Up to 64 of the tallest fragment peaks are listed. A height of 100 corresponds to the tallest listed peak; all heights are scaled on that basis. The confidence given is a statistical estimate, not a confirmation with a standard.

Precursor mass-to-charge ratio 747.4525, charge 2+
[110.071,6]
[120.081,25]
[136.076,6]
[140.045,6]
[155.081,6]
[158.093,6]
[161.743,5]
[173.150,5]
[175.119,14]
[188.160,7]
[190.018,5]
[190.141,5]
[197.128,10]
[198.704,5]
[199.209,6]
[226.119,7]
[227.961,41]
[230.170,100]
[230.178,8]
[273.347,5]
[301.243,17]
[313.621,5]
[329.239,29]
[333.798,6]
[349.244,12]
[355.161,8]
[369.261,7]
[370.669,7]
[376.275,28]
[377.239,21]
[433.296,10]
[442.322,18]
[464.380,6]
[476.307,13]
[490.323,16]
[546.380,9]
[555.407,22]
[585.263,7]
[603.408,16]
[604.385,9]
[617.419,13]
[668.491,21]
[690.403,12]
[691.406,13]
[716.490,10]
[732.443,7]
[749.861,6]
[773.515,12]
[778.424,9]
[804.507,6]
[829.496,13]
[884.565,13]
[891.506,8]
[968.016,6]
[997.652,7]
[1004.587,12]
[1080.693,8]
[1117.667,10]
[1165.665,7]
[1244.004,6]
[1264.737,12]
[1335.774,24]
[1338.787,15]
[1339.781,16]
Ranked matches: {"[+229.1629]-FIIIGFGQTLR": "99%"}
Modified residues: a TMT 6/10/11-plex tag on the N-terminus
Monoisotopic mass: 1492.8969 Da
Error: -4.3 ppm
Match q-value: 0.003
Residues whose order the peaks leave open: F6-L10
Ions assigned:
ion	m/z
y1 +R	175.12
y7	778.42
y8 +I	891.51
y9 +I	1004.59
y10 +I	1117.67
b1 +[+229.1629]-F	377.24
b2 +I	490.32
b3 +I	603.41
b4 +I	716.49
b5 +G	773.52
y1-NH3	158.09
a1	349.24
F immonium	120.08
intact tag	230.17

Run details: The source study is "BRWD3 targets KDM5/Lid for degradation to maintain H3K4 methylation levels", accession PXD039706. Taxonomy: Drosophila melanogaster. Cleaved with trypsin. Peptides were fragmented with HCD and the spectra were recorded on Orbitrap Fusion.